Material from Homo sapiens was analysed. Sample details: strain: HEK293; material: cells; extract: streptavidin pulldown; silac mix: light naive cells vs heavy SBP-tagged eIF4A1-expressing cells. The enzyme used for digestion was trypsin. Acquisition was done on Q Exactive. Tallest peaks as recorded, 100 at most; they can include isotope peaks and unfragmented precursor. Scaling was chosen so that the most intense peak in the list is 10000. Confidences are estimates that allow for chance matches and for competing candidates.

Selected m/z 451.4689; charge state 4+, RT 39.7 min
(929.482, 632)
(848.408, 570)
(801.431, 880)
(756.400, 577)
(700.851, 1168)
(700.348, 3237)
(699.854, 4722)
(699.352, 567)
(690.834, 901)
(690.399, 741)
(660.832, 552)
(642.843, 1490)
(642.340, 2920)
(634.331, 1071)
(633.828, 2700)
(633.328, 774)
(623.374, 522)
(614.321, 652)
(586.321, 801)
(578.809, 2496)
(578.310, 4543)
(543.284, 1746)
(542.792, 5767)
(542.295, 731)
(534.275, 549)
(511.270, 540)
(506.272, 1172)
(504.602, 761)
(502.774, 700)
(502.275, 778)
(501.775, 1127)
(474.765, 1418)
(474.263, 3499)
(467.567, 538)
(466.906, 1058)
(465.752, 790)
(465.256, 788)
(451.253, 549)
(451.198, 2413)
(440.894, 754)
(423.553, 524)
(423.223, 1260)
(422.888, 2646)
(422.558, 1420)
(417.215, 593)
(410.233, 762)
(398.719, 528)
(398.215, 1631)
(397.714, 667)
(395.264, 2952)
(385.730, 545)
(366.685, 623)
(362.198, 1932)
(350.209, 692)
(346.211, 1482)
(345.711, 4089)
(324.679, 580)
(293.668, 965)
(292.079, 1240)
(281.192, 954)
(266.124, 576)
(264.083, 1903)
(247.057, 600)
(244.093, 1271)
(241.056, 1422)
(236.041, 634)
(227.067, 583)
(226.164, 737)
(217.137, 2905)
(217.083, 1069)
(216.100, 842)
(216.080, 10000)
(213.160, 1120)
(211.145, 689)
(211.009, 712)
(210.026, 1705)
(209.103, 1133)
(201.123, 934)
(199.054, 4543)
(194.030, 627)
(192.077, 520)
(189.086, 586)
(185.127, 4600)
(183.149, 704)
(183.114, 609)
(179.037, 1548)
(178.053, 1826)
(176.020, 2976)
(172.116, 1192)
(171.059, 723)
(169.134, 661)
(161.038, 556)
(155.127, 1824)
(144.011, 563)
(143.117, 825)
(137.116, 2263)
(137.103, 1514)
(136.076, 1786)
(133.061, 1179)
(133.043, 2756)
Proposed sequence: C[Carbamidomethyl]MIDQAHQEER[Label:13C(6)15N(4)]PIR[Label:13C(6)15N(4)]
Chance of being right: 99%
Elemental formula: C60[13C]12H119N17[15N]8O24S2
Monoisotopic mass: 1801.8467 Da
Precursor error: -0.1 ppm
Cleavages seen: 11 of 13
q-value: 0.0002
Taxon: Homo sapiens
Labelled peaks: 133.043 (a1); 185.127 (y1); 264.083 (a2); 281.192 (y4(2+)); 292.079 (b2); 345.711 (y5(2+)); 346.211 (y5(2+)+i); 362.198 (y8(3+)); 395.264 (y3); 410.233 (y6(2+)); 465.256 (y7-H2O(2+)); 465.752 (y7-NH3(2+)); 466.906 (y11(3+)); 474.263 (y7(2+)); 474.765 (y7(2+)+i); 504.602 (y12(3+)); 534.275 (y8-NH3(2+)); 542.792 (y8(2+)); 578.310 (y9(2+)); 578.809 (y9(2+)+i); 633.328 (y10-H2O(2+)); 633.828 (y10-NH3(2+)); 634.331 (y10-NH3(2+)+i); 642.340 (y10(2+)); 642.843 (y10(2+)+i); 699.854 (y11(2+)); 756.400 (y12(2+))